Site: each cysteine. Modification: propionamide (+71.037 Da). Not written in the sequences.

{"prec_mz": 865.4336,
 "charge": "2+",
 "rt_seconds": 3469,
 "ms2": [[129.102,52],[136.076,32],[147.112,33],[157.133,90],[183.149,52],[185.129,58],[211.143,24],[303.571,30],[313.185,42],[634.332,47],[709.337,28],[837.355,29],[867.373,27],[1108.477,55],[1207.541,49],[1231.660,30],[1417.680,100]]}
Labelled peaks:
mz,ion
147.11,y1
1108.48,y9
1207.54,y10
1417.68,y12
709.34,y12^2
185.13,b2
313.19,b3
129.10,y1-H2O
157.13,a2
183.15,internal PI-CO
211.14,internal PI
Sequence: ALQPIVSEEEWAQ[Deamidated]TK
Match confidence: leaning
Other possibilities: none found
Measured neutral mass: 1728.853 Da

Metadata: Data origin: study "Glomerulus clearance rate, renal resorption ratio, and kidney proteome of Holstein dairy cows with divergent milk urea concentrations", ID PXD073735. Sample from Bos taurus. Recorded for this sample: strain: German Holstein; material: kidney cortex and medulla; medium: total mixed ration, 15% crude protein. Protease: trypsin. Which instrument? Q Exactive HF.